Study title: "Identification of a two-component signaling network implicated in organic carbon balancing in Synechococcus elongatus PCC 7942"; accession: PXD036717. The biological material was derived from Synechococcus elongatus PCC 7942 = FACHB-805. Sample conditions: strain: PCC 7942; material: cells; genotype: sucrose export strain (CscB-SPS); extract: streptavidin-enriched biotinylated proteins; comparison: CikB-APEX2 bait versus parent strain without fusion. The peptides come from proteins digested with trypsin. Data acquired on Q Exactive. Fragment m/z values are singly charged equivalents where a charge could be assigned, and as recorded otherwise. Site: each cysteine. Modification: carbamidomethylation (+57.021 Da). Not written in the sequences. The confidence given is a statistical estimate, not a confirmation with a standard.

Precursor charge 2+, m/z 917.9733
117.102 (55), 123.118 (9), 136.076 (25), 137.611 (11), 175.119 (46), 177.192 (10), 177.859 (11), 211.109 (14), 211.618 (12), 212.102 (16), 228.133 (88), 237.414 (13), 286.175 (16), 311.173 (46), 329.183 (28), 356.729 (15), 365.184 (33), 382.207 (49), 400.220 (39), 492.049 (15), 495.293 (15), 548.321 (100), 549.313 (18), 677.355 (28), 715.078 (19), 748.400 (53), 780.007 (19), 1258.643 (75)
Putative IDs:
* VQTAIAM(ox)QEVAEPYIR [0.90]
Mods: oxidation on M7
Error: +1.4 ppm
Intensity explained: 71%
Bond coverage: 7 of 15
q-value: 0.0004
Protein: Uridylate kinase (pyrH, Q31QY1)
Species: Synechococcus elongatus
Stretches of unproven order: V1-Q2, I5-V10, P13-I15
Identified fragments:
* 175.12 = y1
* 548.32 = y4
* 677.36 = y5
* 748.40 = y6
* 228.13 = b2
* 329.18 = b3
* 400.22 = b4
* 1258.64 = y11-CH4SO
* 211.11 = b2-NH3
* 311.17 = b3-H2O
* 382.21 = b4-H2O
* 495.29 = b5-H2O
* 286.18 = internal-TAI
* 136.08 = immonium Y